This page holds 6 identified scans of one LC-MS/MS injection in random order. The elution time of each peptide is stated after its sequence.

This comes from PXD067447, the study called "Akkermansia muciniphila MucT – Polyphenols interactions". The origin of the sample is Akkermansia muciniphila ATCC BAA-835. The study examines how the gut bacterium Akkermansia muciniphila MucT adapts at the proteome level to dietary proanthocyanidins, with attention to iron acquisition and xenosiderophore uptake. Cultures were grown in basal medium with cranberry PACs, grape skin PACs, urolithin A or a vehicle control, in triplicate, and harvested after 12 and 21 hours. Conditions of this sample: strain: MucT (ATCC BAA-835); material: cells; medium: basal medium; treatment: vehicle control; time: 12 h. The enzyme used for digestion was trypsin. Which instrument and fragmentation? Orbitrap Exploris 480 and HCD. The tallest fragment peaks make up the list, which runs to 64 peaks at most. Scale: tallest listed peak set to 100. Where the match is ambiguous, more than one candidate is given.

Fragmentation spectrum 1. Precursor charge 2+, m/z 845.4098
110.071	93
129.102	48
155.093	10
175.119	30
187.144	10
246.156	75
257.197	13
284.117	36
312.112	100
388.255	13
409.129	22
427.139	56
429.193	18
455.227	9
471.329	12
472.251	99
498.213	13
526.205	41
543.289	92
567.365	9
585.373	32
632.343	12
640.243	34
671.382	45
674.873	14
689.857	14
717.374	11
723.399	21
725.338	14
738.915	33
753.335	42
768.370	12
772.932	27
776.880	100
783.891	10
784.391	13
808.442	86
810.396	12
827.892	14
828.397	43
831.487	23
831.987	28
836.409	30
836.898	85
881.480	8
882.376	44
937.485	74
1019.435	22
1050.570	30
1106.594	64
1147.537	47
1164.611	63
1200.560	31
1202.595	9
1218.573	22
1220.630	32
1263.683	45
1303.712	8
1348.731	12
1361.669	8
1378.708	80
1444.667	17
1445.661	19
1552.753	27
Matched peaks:
110.071  Imm-H
175.119  y1
246.156  y2
284.117  a2
312.112  b2
409.129  b3-H2O
427.139  b3
455.227  y4-NH3
472.251  y4
498.213  a4
526.205  b4
543.289  y5
632.343  y11^2+
671.382  y6
689.857  y12^2+
725.338  a6
753.335  b6
768.370  y13-NH3^2+
776.880  y13^2+
808.442  y7
836.409  p-H2O^2+
836.898  p-NH3^2+
882.376  b7
937.485  y8
1019.435  b8
1050.570  y9
1147.537  b9
1164.611  y10
1200.560  b10-H2O
1218.573  b10
1263.683  y11
1361.669  y12-NH3
1378.708  y12
1444.667  b12
1445.661  b12 isotope
1552.753  y13
Candidates:
1) HC(pam)DVNIEHKAPEAR: 90%
tR = 8.7 min

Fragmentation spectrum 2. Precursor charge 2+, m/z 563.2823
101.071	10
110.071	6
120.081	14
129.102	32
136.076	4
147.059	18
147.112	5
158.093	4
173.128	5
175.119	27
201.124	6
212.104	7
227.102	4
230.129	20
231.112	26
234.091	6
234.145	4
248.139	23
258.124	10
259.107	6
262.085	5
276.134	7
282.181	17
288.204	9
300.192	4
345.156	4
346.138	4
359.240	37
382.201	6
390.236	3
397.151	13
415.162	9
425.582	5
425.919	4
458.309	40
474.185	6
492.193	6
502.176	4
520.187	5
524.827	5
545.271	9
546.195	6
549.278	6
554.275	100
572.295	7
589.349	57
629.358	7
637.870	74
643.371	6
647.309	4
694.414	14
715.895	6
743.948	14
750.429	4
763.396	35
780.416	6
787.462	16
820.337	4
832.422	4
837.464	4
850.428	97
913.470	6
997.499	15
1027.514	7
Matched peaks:
101.071  a1
120.081  Imm-F
158.093  y1-NH3
175.119  y1
234.091  SC(pam)-CO internal
248.139  a2
258.124  b2-H2O
259.107  b2-NH3
262.085  SC(pam) internal
276.134  b2
288.204  y2
345.156  b3-H2O
346.138  b3-NH3
359.240  y3
382.201  y6^2+
458.309  y4
492.193  SC(pam)MV internal
520.187  b4-NH3
554.275  p-H2O^2+
589.349  y5
763.396  y6
832.422  y7-H2O
850.428  y7
997.499  y8
Candidates:
1) QFSC(pam)MVALR: 90%
tR = 27.6 min

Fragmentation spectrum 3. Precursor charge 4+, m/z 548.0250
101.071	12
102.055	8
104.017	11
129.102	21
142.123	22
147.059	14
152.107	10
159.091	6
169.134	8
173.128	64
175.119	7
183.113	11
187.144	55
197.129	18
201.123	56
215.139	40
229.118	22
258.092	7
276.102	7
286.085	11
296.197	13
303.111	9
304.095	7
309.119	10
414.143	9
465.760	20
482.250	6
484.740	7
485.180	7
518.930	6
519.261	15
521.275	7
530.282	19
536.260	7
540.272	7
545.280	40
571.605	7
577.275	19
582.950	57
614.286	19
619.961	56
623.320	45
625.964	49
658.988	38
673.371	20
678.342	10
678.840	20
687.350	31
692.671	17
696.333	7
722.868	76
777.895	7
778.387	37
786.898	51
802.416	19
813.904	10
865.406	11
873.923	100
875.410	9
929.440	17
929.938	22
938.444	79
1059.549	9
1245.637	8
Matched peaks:
101.071  Imm-Q
102.055  Imm-E
159.091  Imm-W
173.128  TV-CO internal
175.119  y1
183.113  TV-H2O internal
187.144  a2
197.129  b2-H2O
201.123  TV internal
215.139  b2
229.118  VE internal
276.102  EC(pam)-CO internal
286.085  EC(pam)-H2O internal
296.197  b3-H2O
303.111  C(pam)Q internal
304.095  EC(pam) internal
465.760  y8^2+
482.250  y12^3+
521.275  y9-H2O^2+
530.282  y9^2+
545.280  y5
582.950  y14^3+
623.320  y10^2+
625.964  y15^3+
658.988  y16^3+
673.371  y6
678.342  y11-H2O^2+
678.840  y11-NH3^2+
687.350  y11^2+
692.671  y17^3+
722.868  y12^2+
777.895  y13-H2O^2+
778.387  y13-NH3^2+
786.898  y13^2+
802.416  y7
813.904  b13-H2O^2+
865.406  y14-NH3^2+
873.923  y14^2+
929.440  y15-H2O^2+
929.938  y15-NH3^2+
938.444  y15^2+
1059.549  y9
1245.637  y10
Candidates:
1) LTVEC(pam)QAQWEKEKGQNAR: 90%
tR = 15.8 min

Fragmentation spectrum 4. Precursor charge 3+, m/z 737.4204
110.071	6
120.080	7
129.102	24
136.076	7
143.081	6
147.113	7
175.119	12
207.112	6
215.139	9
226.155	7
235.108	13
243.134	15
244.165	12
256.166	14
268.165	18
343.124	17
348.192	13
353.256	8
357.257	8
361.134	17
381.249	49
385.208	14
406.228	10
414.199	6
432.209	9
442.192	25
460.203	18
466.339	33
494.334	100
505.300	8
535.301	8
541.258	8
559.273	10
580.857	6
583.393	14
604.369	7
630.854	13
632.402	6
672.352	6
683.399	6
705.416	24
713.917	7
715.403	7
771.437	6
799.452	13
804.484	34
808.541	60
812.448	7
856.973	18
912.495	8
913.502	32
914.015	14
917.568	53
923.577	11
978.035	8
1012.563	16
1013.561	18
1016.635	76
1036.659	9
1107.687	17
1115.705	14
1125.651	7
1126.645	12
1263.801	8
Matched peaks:
136.076  Imm-Y
143.081  b2
175.119  y1
256.166  b3
385.208  b4
583.393  y5
632.402  y12^2+
705.416  y13-NH3^2+
713.917  y13^2+
799.452  y15^2+
808.541  y7
856.973  y16^2+
912.495  b18^2+
913.502  y17^2+
923.577  y8
978.035  y18^2+
1036.659  y9
1107.687  y10
1263.801  y12
Candidates:
1) AAIEIDGNYGVALDPKPVVIR: 90%
tR = 32.7 min

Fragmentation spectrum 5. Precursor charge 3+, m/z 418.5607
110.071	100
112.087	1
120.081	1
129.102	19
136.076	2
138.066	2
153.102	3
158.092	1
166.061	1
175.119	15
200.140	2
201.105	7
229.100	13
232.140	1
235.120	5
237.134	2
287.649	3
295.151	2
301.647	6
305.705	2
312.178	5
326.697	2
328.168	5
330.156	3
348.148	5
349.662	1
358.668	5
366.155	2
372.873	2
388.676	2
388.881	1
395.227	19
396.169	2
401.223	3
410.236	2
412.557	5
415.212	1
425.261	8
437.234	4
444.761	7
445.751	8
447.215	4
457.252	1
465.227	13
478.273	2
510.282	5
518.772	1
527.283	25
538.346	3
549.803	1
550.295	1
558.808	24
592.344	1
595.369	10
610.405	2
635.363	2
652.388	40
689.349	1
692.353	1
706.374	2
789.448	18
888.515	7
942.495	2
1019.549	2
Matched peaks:
110.071  Imm-H
112.087  Imm-R-NH3
158.092  y1-NH3
175.119  y1
201.105  PM-CO internal
229.100  PM internal
235.120  b2
237.134  VH internal
295.151  y2-NH3
301.647  b5^2+
312.178  y2
326.697  y6^2+
328.168  PMV internal
330.156  b6^2+
348.148  b3-H2O
349.662  b7-H2O^2+
358.668  b7^2+
366.155  b3
372.873  y10^3+
395.227  y7^2+
412.557  p-H2O^3+
415.212  b8^2+
425.261  y3
437.234  a4
444.761  y8^2+
447.215  b4-H2O
465.227  b4
510.282  y9^2+
538.346  y4
550.295  y10-NH3^2+
558.808  y10^2+
595.369  y5
635.363  y6-NH3
652.388  y6
789.448  y7
888.515  y8
942.495  b9
1019.549  y9
Candidates:
1) HPMVHGGLLHR: 99%
tR = 14.6 min

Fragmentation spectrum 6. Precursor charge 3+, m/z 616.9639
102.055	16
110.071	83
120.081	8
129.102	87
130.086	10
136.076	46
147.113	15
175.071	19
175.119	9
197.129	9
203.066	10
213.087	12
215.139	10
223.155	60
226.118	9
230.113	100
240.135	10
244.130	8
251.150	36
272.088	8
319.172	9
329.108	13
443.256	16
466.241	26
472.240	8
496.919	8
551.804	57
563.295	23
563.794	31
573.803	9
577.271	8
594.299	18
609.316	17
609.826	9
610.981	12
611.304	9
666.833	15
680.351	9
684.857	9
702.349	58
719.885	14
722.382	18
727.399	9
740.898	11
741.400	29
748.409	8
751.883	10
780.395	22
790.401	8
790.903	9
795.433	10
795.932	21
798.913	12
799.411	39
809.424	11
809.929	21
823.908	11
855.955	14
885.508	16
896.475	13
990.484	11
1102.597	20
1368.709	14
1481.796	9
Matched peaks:
129.102  y1-H2O
130.086  y1-NH3
147.113  y1
175.071  a2
203.066  b2
244.130  y2-NH3
272.088  b3-H2O
329.108  b4-H2O
551.804  y9^2+
609.316  y10^2+
666.833  y11^2+
702.349  y12^2+
741.400  PSLRTW internal
751.883  y13^2+
780.395  y14^2+
823.908  y15^2+
1102.597  y9
Candidates:
1) DSSGVADDPSLRTWTNK: 99%
tR = 23.8 min